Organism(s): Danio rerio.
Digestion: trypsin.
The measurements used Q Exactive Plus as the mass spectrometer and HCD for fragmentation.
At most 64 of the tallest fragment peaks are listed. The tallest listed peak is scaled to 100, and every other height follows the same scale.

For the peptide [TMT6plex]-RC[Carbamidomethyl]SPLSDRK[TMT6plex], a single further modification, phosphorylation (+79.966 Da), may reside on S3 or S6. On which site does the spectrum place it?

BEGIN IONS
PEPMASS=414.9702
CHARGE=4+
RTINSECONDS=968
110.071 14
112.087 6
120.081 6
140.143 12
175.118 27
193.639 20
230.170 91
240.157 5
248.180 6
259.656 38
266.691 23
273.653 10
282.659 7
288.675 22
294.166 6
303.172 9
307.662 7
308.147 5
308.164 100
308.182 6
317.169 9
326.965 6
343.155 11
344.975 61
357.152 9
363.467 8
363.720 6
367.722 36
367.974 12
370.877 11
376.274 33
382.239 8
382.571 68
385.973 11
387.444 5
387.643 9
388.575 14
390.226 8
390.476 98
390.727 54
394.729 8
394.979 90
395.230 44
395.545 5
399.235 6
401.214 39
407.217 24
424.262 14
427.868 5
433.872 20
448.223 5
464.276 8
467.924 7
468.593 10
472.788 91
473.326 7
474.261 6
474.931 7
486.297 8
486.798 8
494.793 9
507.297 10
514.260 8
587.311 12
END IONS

S3 carries the modification: [TMT6plex]-RC[Carbamidomethyl]S[Phospho]PLSDRK[TMT6plex]. S3 accounts for y4++ at 367.722, y5++ at 424.262 and y6++ at 472.788, which S6 cannot do.

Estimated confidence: 0.98
Ions assigned:
  112.087 immonium R-NH3
  193.639 b1++
  230.170 cleaved tag
  266.691 y2++
  273.653 b2++
  308.164 b3-H3PO4++
  357.152 b3++
  367.722 y4++
  376.274 y1+
  390.476 precursor-H3PO4++++
  390.727 precursor-H3PO4++++ M+1
  424.262 y5++
  427.868 b8+++
  464.276 y6-NH3++
  472.788 y6++
  507.297 y7-H3PO4++
  514.260 b7-H3PO4++
  587.311 y8-H3PO4++